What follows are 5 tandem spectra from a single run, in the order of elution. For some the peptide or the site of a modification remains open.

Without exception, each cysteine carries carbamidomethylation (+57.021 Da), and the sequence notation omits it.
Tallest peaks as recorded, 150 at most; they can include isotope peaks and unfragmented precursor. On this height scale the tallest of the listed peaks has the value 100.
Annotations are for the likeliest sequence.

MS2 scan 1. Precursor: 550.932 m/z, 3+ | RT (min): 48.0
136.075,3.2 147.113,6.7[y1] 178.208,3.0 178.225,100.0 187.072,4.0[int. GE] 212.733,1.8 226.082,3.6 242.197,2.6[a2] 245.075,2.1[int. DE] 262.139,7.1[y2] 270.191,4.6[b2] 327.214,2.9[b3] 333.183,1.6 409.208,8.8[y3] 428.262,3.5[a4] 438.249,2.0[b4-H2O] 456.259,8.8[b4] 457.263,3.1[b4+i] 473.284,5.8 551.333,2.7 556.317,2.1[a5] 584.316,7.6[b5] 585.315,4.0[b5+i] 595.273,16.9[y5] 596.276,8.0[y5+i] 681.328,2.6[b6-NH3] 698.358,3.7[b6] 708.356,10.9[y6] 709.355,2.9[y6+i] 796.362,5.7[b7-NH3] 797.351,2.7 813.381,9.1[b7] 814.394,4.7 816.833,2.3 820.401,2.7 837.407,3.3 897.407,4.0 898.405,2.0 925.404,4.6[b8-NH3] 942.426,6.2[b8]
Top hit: RIGEQNDELGEFDK as its M+1 isotope
Posterior probability: 99%

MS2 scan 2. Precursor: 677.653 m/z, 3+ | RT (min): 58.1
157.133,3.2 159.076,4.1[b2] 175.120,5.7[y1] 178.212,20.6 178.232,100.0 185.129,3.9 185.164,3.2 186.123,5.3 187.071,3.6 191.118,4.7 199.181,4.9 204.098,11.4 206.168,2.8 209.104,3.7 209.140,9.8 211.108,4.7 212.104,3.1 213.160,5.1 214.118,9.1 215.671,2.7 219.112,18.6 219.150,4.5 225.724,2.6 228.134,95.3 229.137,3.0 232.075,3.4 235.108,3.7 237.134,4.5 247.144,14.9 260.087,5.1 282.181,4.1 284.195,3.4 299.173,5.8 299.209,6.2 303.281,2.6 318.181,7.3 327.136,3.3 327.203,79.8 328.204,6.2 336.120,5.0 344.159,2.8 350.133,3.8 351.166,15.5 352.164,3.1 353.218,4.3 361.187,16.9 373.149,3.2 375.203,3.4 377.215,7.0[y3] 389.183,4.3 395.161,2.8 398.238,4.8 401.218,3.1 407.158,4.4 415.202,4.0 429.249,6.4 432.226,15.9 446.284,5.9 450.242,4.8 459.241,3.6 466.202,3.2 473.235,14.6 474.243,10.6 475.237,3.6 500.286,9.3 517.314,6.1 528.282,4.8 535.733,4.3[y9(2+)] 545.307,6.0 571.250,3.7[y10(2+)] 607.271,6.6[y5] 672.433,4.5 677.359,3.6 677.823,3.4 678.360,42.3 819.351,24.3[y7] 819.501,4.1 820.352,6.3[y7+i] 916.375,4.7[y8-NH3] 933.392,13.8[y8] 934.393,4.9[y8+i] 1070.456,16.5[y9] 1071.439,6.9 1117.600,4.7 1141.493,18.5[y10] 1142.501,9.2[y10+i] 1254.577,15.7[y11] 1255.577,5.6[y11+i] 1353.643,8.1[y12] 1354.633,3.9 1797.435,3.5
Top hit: ASGDYAIVIAHNPDS(fo)DTTR
Posterior probability: 85%
Alternatives: something unlisted, 15%

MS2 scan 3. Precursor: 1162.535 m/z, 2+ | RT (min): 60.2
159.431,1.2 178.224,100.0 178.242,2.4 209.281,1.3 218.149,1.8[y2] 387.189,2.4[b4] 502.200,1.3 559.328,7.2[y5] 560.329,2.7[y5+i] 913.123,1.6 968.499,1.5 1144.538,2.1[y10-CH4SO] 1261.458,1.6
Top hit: VETGVEQGDTVSM(ox)HYDPMIAK as its M+1 isotope
Posterior probability: 60%
Alternatives: something unlisted, 40%

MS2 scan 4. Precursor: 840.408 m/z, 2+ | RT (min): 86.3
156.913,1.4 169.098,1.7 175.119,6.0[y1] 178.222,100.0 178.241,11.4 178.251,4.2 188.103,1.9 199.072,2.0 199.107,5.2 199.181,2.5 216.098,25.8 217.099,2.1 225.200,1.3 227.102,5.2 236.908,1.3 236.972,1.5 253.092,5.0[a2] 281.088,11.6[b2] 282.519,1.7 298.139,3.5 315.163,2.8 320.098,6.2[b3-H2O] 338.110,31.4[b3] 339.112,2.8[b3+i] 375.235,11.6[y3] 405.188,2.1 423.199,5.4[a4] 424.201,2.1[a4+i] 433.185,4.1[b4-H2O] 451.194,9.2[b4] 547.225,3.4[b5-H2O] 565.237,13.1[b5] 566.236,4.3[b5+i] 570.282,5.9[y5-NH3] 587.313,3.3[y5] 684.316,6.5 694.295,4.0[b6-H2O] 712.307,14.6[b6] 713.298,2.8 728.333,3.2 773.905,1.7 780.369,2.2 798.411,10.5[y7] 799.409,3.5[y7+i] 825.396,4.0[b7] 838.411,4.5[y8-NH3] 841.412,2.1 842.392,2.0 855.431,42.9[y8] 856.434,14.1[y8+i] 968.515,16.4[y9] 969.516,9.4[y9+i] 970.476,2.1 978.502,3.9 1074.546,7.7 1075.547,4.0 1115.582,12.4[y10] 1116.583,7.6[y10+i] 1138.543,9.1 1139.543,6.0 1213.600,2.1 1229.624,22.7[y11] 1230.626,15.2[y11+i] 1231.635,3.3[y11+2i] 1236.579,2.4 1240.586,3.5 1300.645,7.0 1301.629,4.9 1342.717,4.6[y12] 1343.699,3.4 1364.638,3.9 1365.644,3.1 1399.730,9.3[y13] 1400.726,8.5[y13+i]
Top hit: (fo)-DHGINFIGPNPDSIR
Posterior probability: 90%

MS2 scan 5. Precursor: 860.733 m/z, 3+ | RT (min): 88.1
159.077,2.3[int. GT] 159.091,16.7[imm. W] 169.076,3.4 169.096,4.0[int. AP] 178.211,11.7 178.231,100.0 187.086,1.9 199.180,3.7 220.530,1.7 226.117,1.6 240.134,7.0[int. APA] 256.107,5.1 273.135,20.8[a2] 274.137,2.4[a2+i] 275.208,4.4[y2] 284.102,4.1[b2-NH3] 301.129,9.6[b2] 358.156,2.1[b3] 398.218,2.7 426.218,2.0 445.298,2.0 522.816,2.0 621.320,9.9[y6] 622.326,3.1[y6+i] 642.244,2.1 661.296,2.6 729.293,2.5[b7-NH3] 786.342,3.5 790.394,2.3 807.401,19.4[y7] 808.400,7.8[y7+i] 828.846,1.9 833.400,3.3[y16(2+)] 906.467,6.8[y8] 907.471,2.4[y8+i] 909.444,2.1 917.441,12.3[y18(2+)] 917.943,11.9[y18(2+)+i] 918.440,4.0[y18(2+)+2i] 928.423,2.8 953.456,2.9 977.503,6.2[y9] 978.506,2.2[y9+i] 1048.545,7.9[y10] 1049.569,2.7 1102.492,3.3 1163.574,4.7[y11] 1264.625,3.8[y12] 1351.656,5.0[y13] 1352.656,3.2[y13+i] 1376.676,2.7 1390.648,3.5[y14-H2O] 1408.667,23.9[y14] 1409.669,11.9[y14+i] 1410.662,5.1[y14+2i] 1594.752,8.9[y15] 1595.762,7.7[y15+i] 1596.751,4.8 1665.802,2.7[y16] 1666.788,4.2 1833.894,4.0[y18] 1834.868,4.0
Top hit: NWGTESAPAAWGSTDAAVWGSSDKK as its M+1 isotope
Posterior probability: 99%

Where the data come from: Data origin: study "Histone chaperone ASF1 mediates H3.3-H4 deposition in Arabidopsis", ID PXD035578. The specimen is from Arabidopsis thaliana. Co-immunoprecipitation of epitope-tagged ASF1 from young inflorescences; urea digestion with Lys-C and trypsin; C18 desalting; 140 min nano-LC gradient on an in-house ReproSil C18 column; Orbitrap Fusion/Lumos MS/MS. The sample was digested using trypsin. Fragmentation mode: HCD.